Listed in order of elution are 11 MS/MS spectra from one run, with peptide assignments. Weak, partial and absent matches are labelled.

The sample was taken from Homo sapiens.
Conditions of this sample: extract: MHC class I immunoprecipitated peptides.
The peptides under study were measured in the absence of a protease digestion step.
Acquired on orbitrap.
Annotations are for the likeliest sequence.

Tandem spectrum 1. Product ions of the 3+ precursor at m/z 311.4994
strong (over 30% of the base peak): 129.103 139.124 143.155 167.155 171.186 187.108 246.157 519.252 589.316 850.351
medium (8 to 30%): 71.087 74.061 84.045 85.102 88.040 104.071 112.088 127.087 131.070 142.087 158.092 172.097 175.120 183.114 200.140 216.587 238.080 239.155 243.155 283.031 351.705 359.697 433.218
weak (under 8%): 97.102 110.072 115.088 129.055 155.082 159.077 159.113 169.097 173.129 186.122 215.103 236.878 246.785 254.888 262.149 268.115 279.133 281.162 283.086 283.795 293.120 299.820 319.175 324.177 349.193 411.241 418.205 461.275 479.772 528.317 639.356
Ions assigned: 175.120 = y1 +R, 246.157 = y2 +A, 418.205 = y4 +GD, 519.252 = y5 +T, 324.177 = y6++ +K, 359.697 = y7++ +A, 215.103 = b2 +DV, 158.092 = y1-NH3, 88.040 = a1, 187.108 = a2, 74.061 = imm T, 112.088 = imm R-NH3
Rank 1: DVAKTGDAR
Probability: 0.90
Monoisotopic mass: 931.4723 Da | Matched intensity: 30% | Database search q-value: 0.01

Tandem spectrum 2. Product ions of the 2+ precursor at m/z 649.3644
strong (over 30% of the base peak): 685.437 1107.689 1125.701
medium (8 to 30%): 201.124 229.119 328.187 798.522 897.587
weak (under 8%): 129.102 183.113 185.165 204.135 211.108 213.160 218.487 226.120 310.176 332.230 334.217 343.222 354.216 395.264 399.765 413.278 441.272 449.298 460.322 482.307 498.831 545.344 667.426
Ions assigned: no assignments
Rank 1: unknown

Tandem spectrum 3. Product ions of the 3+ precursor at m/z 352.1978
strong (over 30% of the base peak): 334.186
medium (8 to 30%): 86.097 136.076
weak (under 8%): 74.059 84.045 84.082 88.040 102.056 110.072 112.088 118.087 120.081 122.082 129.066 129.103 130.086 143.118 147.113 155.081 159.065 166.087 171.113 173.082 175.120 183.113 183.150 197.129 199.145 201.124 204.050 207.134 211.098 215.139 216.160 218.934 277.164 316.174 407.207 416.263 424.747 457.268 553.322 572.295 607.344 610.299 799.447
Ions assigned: no assignments
Rank 1: none found

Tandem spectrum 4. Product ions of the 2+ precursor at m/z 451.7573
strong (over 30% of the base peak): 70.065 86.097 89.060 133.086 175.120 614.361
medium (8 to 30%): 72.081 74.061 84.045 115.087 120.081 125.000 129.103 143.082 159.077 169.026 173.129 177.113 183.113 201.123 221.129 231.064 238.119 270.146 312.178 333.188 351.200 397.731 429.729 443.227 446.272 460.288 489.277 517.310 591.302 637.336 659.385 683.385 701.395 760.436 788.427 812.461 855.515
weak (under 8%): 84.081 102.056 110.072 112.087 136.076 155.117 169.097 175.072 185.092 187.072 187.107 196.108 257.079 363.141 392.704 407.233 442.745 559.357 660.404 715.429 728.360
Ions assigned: 175.120 = y1 +R, 489.277 = y4 +NIS, 659.385 = y6 +GL, 760.436 = y7 +T, 143.082 = b2 +AA, 407.233 = y8-H2O++, 115.087 = a2, 74.061 = imm T, 86.097 = imm L/I, 112.087 = imm R-NH3
Rank 1: AATGLNISR
Probability: 0.60

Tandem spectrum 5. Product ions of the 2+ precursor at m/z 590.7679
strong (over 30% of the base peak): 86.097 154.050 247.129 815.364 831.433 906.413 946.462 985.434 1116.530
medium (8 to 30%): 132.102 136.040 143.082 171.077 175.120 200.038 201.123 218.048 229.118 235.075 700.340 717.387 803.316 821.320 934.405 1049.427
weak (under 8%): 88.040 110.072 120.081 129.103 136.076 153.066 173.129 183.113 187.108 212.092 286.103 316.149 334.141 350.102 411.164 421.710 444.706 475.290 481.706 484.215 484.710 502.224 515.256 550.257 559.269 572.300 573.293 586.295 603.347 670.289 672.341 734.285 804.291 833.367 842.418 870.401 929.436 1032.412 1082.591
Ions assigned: 132.102 = y1 +L, 247.129 = y2 +D, 603.347 = y5 +RSL, 717.387 = y6 +N, 831.433 = y7 +N, 946.462 = y8 +D, 235.075 = b2 +SM(ox), 350.102 = b3 +D, 734.285 = b6 +NNR, 821.320 = b7 +S, 411.164 = b7++, 934.405 = b8 +L, 1049.427 = b9 +D, 229.118 = y2-H2O, 929.436 = y8-NH3, 171.077 = b2-CH4SO, 286.103 = b3-CH4SO, 670.289 = b6-CH4SO, 803.316 = b7-H2O, 804.291 = b7-NH3, 985.434 = b9-CH4SO, 1032.412 = b9-NH3, 906.413 = a8, 173.129 = SL-CO internal, 183.113 = SL-H2O internal, 201.123 = SL internal, 316.149 = SLD internal, 86.097 = imm L/I, 88.040 = imm D
Rank 1: SM(ox)DNNRSLDL
Probability: 0.99
Monoisotopic mass: 1179.5190 Da | Matched intensity: 62% | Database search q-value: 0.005

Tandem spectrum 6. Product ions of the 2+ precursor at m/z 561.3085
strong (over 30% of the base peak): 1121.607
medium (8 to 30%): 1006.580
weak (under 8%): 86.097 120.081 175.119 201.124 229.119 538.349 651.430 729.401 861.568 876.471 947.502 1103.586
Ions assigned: 175.119 = y1 +R, 1006.580 = y8, 229.119 = b2 +DL, 947.502 = b8, 201.124 = a2, 1121.607 = p, 86.097 = imm L/I
Rank 1: DLYQVRTAR
Probability: 0.85
Monoisotopic mass: 1120.5989 Da | Matched intensity: 86% | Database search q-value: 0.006

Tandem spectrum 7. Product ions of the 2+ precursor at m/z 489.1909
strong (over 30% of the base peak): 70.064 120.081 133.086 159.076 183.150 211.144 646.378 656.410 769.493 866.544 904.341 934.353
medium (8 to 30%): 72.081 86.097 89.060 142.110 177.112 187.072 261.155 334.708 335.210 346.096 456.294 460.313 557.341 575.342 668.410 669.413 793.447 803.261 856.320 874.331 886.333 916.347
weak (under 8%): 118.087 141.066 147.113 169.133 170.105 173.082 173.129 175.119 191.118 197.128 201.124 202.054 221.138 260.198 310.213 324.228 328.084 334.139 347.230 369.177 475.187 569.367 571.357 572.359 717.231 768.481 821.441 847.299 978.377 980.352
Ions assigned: no assignments
Rank 1: no peptide assigned

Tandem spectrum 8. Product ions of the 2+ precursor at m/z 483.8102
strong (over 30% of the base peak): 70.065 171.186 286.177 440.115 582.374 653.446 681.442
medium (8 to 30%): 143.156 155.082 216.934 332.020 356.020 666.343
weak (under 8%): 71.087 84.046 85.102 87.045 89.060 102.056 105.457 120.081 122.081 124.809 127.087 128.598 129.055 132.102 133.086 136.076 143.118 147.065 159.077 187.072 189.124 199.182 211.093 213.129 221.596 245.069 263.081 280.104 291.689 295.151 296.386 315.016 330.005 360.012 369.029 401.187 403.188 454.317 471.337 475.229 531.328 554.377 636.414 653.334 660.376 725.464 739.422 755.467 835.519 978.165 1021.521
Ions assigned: no assignments
Rank 1: no peptide assigned

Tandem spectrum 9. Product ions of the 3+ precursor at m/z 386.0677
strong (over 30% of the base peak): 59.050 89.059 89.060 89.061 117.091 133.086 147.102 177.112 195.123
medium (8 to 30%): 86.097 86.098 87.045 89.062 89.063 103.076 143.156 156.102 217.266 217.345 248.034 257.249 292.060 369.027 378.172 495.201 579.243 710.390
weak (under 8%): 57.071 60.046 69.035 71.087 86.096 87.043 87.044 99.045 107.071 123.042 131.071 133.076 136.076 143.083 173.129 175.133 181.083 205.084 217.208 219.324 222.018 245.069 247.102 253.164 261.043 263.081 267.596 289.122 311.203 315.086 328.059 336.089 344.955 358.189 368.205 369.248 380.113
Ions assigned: no assignments
Rank 1: unidentified

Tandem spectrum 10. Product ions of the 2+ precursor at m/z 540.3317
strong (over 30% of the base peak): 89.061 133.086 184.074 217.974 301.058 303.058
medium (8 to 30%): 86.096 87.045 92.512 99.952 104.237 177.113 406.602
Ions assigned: no assignments
Rank 1: none found

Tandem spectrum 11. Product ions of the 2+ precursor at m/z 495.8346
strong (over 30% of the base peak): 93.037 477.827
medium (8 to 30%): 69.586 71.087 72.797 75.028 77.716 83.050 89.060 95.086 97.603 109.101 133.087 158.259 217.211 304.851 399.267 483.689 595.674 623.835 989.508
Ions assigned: no assignments
Rank 1: no peptide assigned